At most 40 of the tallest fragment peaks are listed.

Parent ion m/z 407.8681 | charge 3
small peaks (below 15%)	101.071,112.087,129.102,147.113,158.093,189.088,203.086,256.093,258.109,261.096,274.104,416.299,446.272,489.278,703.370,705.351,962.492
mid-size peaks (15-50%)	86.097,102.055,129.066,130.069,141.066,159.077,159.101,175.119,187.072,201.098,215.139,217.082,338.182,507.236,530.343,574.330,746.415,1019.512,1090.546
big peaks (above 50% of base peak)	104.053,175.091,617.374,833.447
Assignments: 147.113 -> y1, 416.299 -> y3, 530.343 -> y4, 617.374 -> y5, 746.415 -> y6, 833.447 -> y7, 962.492 -> y8, 1019.512 -> y9, 1090.546 -> y10, 203.086 -> b2, 129.102 -> y1-H2O, 175.091 -> a2, 101.071 -> int AG-CO, 129.066 -> int AG, 159.077 -> int GE-CO, 187.072 -> int GE, 189.088 -> int ES-CO, 217.082 -> int ES, 256.093 -> int GES-H2O, 258.109 -> int AGE, 274.104 -> int GES, 86.097 -> Imm-L/I, 102.055 -> Imm-E, 104.053 -> Imm-M, 112.087 -> Imm-R-NH3
Best match: MAGESESNLRK (0.99)
Mods: none
Formula: C48H84N16O19S
Theoretical neutral mass: 1220.5819 Da
Error: +0.4 ppm
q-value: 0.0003
Protein match: Cell division control protein 48 (CDC48, P25694)
Order taken from the database: L9-R10

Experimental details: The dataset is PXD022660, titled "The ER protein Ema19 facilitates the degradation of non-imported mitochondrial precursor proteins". Species in the dataset: Chlamydomonas reinhardtii and Saccharomyces cerevisiae. Recorded for this sample: material: cell lysate; medium: full medium with 2% glucose; extract: GFP-Trap co-immunoprecipitation, on-bead tryptic digest. The digest was prepared with trypsin. These spectra were measured on Q Exactive HF. Fragment m/z values are singly charged equivalents where a charge could be assigned, and as recorded otherwise.